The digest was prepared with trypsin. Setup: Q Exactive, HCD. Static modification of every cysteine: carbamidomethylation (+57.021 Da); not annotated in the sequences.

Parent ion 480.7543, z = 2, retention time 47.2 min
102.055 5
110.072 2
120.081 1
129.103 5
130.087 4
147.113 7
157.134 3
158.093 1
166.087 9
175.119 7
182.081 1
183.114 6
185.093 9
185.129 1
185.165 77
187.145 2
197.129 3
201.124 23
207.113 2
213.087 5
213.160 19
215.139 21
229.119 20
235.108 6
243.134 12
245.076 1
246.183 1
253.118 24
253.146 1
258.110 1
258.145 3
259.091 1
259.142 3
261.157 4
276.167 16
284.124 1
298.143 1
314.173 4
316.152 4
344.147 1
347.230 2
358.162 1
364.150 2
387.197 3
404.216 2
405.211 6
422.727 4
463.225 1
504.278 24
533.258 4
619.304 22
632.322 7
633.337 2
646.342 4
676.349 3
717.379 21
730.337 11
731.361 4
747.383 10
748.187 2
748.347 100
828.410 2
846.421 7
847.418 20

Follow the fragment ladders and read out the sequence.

The precursor ion (m/z 480.7543, charge 2+) has a neutral mass of 959.494 Da.

The y-ion series, read from the C-terminus, with a start of 19.018 (water plus a proton):
y1 175.119: +156.101 = R
y2 276.167: +101.048 = T
y3 405.211: +129.044 = E
y4 504.278: +99.067 = V
y5 619.304: +115.026 = D
y6 748.347: +129.043 = E
y7 847.418: +99.071 = V
The whole peptide (MH+) lies 113.08 above the last y ion, matching L/I

The sequence assigned to this spectrum is LVEDVETR, and its computed mass is 959.492 Da. These steps cannot tell L from I.

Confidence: near certain, 99%
Labelled peaks:
175.12,y1 +R
276.17,y2 +T
405.21,y3 +E
504.28,y4 +V
619.30,y5 +D
748.35,y6 +E
847.42,y7 +V
213.16,b2 +LV
158.09,y1-NH3
259.14,y2-NH3
387.20,y3-H2O
730.34,y6-H2O
185.17,a2
201.12,internal VE-CO
229.12,internal VE
245.08,internal ED
344.15,internal VED
102.06,immonium E